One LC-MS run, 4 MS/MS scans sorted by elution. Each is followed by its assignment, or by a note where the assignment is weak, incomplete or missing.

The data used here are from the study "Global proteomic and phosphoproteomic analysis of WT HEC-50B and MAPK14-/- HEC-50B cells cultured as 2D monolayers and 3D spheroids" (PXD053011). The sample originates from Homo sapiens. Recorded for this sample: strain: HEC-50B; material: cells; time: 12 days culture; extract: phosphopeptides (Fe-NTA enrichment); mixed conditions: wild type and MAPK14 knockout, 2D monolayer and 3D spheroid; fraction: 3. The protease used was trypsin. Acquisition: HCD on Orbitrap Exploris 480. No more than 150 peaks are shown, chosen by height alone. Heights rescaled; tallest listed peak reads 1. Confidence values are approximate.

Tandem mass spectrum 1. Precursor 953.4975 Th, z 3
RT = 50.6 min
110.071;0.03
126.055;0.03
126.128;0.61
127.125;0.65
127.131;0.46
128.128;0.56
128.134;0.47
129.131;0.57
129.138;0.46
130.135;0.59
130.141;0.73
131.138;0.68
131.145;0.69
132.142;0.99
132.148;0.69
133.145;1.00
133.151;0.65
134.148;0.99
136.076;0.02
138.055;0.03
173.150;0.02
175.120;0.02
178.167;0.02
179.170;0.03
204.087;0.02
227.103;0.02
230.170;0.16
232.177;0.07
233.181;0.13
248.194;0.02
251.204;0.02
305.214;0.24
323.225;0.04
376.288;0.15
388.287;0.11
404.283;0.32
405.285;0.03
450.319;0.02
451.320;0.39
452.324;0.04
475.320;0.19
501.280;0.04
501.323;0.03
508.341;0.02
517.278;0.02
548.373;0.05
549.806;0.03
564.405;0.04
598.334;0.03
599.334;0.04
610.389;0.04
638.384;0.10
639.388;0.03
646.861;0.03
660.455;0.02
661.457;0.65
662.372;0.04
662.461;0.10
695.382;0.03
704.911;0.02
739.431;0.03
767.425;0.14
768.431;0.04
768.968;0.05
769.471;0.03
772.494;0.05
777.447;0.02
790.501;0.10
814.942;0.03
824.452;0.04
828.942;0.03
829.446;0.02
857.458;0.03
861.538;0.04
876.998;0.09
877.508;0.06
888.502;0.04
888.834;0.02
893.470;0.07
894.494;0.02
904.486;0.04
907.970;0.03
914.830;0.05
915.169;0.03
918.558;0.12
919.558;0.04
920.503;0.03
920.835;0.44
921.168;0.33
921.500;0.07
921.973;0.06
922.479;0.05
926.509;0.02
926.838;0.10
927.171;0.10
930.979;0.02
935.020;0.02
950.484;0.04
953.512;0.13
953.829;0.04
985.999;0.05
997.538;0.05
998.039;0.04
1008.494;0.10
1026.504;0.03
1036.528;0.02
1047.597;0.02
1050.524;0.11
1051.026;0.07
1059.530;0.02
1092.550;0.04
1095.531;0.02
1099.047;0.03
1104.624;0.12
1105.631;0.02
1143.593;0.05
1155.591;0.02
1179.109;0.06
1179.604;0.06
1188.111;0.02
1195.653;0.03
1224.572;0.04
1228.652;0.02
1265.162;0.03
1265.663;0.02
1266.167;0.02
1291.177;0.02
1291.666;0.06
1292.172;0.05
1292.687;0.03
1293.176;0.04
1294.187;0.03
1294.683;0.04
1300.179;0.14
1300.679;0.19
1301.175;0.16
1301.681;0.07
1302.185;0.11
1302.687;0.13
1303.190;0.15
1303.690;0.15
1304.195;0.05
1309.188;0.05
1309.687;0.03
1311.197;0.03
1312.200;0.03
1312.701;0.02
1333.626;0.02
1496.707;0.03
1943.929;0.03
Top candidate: [TMTpro]-VAYEGS[Phospho]DSEK[TMTpro]GEGAEPLK[TMTpro]
Assignment confidence: 75%
Close rivals: [TMTpro]-VAYEGSDS[Phospho]EK[TMTpro]GEGAEPLK[TMTpro] (prob. 20%)
Positional isomers that this scan does not fully resolve.
Annotated peaks for the leading candidate: 133.145 = tag reporter, 132.142 = tag reporter, 134.148 = tag reporter, 130.141 = tag reporter, 132.148 = tag reporter, 131.145 = tag reporter, 131.138 = tag reporter, 661.457 = y3, 127.125 = tag reporter, 133.151 = tag reporter, 126.128 = tag reporter, 130.135 = tag reporter, 129.131 = tag reporter, 128.128 = tag reporter, 128.134 = tag reporter, 127.131 = tag reporter, 129.138 = tag reporter, 920.835 = p-H3PO4+++, 451.320 = y1, 921.168 = p-H3PO4+++ isotope, 404.283 = b1, 305.214 = whole tag, 475.320 = b2, 376.288 = a1, 767.425 = b4, 918.558 = y6, 1104.624 = y8, 1050.524 = b15-H3PO4++, 662.461 = y3 isotope, 638.384 = b3, 1008.494 = b7-H3PO4, 790.501 = y4, 876.998 = y11++, 921.500 = p-H3PO4+++ 2nd isotope, 1051.026 = b15-H3PO4++ isotope, 893.470 = b6-H3PO4, 921.973 = b12-H3PO4++, 1179.109 = y17-H3PO4++, 1179.604 = y17-H3PO4++ isotope, 772.494 = y4-H2O, 985.999 = b14-H3PO4++, 997.538 = y14-H3PO4++, 768.968 = y9++, 1143.593 = y16-H3PO4++, 922.479 = b12-H3PO4++ isotope, 861.538 = y5, 1224.572 = b9-H3PO4, 950.484 = b13-H3PO4++, 824.452 = b5, 452.324 = y1 isotope, 610.389 = a3, 998.039 = y14-H3PO4++ isotope, 768.431 = b4 isotope, 919.558 = y6 isotope, 564.405 = y2, 405.285 = b1 isotope, 828.942 = b10-H3PO4++, 1099.047 = b16-H3PO4++, 769.471 = y9++ isotope, 739.431 = a4, 639.388 = b3 isotope, 857.458 = b11-H3PO4++, 1155.591 = b17-H3PO4++, 1095.531 = b8-H3PO4, 1047.597 = y7, 829.446 = b10-H3PO4++ isotope, 1105.631 = y8 isotope, 227.103 = int EP, 136.076 = Y immonium

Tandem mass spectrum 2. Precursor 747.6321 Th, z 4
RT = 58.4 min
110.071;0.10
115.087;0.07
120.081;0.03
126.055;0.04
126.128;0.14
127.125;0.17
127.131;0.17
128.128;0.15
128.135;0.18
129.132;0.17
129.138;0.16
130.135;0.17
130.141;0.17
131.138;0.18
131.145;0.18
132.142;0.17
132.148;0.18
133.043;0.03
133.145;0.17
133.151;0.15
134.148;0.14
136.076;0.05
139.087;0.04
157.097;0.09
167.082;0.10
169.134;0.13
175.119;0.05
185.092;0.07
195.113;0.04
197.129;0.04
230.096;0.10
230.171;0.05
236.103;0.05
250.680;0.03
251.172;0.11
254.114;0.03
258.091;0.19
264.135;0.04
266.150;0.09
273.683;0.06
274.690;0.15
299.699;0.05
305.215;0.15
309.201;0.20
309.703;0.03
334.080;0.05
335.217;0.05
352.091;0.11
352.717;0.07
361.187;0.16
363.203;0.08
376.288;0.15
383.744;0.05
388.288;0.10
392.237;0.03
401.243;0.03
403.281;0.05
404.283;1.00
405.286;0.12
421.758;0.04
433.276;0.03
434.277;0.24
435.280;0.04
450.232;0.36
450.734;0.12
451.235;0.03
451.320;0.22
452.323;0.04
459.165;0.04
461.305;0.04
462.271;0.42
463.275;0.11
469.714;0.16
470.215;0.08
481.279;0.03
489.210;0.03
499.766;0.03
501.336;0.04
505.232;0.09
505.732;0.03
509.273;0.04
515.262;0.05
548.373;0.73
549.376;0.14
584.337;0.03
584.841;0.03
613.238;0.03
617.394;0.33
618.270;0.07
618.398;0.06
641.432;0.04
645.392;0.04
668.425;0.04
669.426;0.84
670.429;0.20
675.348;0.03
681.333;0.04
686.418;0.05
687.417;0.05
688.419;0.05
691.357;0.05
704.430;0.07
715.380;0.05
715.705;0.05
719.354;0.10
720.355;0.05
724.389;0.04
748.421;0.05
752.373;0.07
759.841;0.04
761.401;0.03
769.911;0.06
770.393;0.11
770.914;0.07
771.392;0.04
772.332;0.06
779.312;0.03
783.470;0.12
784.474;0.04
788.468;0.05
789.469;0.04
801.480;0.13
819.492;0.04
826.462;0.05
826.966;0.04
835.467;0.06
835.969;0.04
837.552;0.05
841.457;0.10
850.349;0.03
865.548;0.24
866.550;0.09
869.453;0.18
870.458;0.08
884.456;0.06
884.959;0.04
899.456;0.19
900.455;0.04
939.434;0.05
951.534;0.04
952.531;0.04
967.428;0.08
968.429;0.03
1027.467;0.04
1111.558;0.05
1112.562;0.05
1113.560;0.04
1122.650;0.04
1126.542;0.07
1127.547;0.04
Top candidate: [TMTpro]-VPPAPVPC[Carbamidomethyl]PPPS[Phospho]PGPSAVPSS[Phospho]PK[TMTpro]
Assignment confidence: 65%
Close rivals: [TMTpro]-VPPAPVPC[Carbamidomethyl]PPPSPGPS[Phospho]AVPSS[Phospho]PK[TMTpro] (prob. 30%)
Positional isomers that this scan does not fully resolve.
Annotated peaks for the leading candidate: 404.283 = b1, 669.426 = b4, 548.373 = y2, 462.271 = int PPAPV, 450.232 = y5++, 617.394 = y3-H3PO4, 865.548 = b6, 451.320 = y1, 670.429 = b4 isotope, 309.201 = y3-H3PO4++, 899.456 = y5, 258.091 = int PC[Carbamidomethyl], 128.135 = tag reporter, 132.148 = tag reporter, 131.138 = tag reporter, 131.145 = tag reporter, 130.135 = tag reporter, 132.142 = tag reporter, 127.125 = tag reporter, 133.145 = tag reporter, 129.132 = tag reporter, 127.131 = tag reporter, 130.141 = tag reporter, 129.138 = tag reporter, 128.128 = tag reporter, 274.690 = y2++, 305.215 = whole tag, 376.288 = a1, 133.151 = tag reporter, 134.148 = tag reporter, 126.128 = tag reporter, 549.376 = y2 isotope, 801.480 = y5-H3PO4, 169.134 = int PV-CO, 405.286 = b1 isotope, 450.734 = y5++ isotope, 352.091 = int PSS[Phospho], 463.275 = int PPAPV isotope, 230.096 = int PC[Carbamidomethyl]-CO, 167.082 = int PS-H2O, 157.097 = int PS-CO, 866.550 = b6 isotope, 266.150 = int PPA, 363.203 = int PPAP, 352.717 = y4-H3PO4++, 185.092 = int PS, 704.430 = y4-H3PO4, 618.398 = y3-H3PO4 isotope, 884.456 = y15-H3PO4++, 334.080 = int PSS[Phospho]-H2O, 837.552 = a6, 501.336 = b2, 459.165 = int PPPS[Phospho], 900.455 = y5 isotope, 197.129 = int PV, 641.432 = a4, 195.113 = int PP, 884.959 = y15-H3PO4++ isotope, 509.273 = int PGPSAV, 452.323 = y1 isotope, 401.243 = y5-H3PO4++, 613.238 = int PPPS[Phospho]PG, 309.703 = y3-H3PO4++ isotope, 133.043 = C(cam) immonium, 499.766 = y6++, 451.235 = y5++ 2nd isotope

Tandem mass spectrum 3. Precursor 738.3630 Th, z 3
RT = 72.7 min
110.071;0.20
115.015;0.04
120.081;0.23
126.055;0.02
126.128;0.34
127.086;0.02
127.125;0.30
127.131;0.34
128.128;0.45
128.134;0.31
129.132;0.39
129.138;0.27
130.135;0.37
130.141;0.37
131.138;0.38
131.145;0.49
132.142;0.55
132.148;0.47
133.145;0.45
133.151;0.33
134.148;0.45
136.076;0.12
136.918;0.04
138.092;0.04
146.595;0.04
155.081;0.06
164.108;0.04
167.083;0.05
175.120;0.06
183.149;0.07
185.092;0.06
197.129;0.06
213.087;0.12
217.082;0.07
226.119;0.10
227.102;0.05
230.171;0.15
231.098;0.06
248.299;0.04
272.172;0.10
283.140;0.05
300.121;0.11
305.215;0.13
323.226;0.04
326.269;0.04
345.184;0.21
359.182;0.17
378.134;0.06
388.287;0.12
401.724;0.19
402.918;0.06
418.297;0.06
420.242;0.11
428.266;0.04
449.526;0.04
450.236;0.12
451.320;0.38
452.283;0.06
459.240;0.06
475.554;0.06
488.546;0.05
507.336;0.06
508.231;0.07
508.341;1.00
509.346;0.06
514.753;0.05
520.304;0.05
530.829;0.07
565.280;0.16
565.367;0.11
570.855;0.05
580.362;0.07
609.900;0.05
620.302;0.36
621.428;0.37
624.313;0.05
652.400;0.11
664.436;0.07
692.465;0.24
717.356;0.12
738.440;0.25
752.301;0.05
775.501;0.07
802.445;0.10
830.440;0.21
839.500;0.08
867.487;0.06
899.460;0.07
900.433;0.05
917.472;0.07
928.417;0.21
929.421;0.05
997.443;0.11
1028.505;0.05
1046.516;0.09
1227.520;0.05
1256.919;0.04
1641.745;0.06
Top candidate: [TMTpro]-DMS[Phospho]PLSETEM[Oxidation]ALGK[TMTpro]
Assignment confidence: 99%
Annotated peaks: 508.341 = y2, 132.142 = tag reporter, 131.145 = tag reporter, 132.148 = tag reporter, 133.145 = tag reporter, 128.128 = tag reporter, 134.148 = tag reporter, 129.132 = tag reporter, 451.320 = y1, 131.138 = tag reporter, 621.428 = y3, 130.135 = tag reporter, 130.141 = tag reporter, 620.302 = b3-H3PO4, 126.128 = tag reporter, 127.131 = tag reporter, 133.151 = tag reporter, 128.134 = tag reporter, 127.125 = tag reporter, 129.138 = tag reporter, 692.465 = y4, 830.440 = b5-H3PO4, 928.417 = b5, 305.215 = whole tag, 717.356 = b4-H3PO4, 213.087 = int ET-H2O, 997.443 = b6-H2O, 420.242 = b1, 1046.516 = b7-H3PO4, 839.500 = y5, 917.472 = b6-H3PO4, 217.082 = int SE, 775.501 = y5-CH4SO, 231.098 = int ET, 509.346 = y2 isotope, 1641.745 = b12-CH4SO, 378.134 = int TEM[Oxidation], 929.421 = b5 isotope, 1227.520 = b8-H2O

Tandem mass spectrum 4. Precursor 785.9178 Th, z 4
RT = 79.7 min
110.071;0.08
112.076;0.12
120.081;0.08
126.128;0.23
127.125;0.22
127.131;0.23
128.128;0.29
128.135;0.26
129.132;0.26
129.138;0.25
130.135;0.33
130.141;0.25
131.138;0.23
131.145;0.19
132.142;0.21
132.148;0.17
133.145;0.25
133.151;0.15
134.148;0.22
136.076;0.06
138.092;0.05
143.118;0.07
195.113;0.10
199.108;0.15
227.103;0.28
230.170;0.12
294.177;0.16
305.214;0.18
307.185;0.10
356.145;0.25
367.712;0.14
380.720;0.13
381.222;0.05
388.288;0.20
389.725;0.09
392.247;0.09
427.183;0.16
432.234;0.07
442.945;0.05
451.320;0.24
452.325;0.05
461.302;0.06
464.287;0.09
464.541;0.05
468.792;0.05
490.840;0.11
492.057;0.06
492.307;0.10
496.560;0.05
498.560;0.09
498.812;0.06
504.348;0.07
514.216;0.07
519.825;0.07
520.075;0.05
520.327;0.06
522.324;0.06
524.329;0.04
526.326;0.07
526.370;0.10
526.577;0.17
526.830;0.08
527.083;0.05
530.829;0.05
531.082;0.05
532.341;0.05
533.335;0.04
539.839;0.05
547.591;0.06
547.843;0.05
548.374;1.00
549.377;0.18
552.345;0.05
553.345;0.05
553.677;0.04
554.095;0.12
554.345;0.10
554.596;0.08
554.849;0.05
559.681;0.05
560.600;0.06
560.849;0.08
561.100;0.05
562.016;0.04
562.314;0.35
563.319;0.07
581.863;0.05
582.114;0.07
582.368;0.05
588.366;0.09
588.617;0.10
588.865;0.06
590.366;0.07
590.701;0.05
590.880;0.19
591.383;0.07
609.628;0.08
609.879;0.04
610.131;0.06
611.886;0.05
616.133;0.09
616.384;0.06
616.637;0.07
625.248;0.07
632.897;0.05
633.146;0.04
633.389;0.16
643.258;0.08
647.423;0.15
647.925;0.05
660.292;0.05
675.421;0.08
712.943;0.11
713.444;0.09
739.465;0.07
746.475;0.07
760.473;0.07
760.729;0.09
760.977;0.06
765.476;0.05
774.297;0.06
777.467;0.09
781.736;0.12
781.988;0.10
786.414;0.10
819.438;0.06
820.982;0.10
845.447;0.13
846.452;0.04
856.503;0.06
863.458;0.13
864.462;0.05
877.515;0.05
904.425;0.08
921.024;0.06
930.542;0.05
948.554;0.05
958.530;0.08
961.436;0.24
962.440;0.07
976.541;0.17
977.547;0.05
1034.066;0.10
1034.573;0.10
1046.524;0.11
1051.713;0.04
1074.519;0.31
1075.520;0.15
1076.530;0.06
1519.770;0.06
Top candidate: [TMTpro]-STS[Phospho]PFGIPEEASEMLEAK[TMTpro]PK[TMTpro]
Assignment confidence: 80%
Close rivals: [TMTpro]-ST[Phospho]SPFGIPEEASEMLEAK[TMTpro]PK[TMTpro] (prob. 15%)
Positional isomers that this scan does not fully resolve.
Annotated peaks for the leading candidate: 548.374 = y2, 562.314 = b3-H3PO4, 130.135 = tag reporter, 1074.519 = b7, 128.128 = tag reporter, 129.132 = tag reporter, 128.135 = tag reporter, 130.141 = tag reporter, 129.138 = tag reporter, 356.145 = int PEE, 133.145 = tag reporter, 451.320 = y1, 961.436 = b6, 131.138 = tag reporter, 127.131 = tag reporter, 126.128 = tag reporter, 134.148 = tag reporter, 127.125 = tag reporter, 132.142 = tag reporter, 131.145 = tag reporter, 590.880 = y5++, 305.214 = whole tag, 549.377 = y2 isotope, 132.148 = tag reporter, 976.541 = b7-H3PO4, 427.183 = int PEEA, 633.389 = int EAK[TMTpro], 133.151 = tag reporter, 647.423 = y6++, 1075.520 = b7 isotope, 863.458 = b6-H3PO4, 1046.524 = a7, 490.840 = y3++, 712.943 = y7++, 1034.573 = y13++ isotope, 820.982 = y9++, 1034.066 = y13++, 713.444 = y7++ isotope, 777.467 = y8++, 392.247 = b1, 643.258 = int PEEASE, 120.081 = F immonium, 904.425 = b5, 591.383 = y5++ isotope, 746.475 = int LEAK[TMTpro], 962.440 = b6 isotope, 514.216 = int PEEAS, 563.319 = b3-H3PO4 isotope, 921.024 = y11++, 856.503 = y10++, 1076.530 = b7 2nd isotope, 977.547 = b7-H3PO4 isotope, 647.925 = y6++ isotope, 864.462 = b6-H3PO4 isotope, 660.292 = b3, 452.325 = y1 isotope, 1051.713 = y4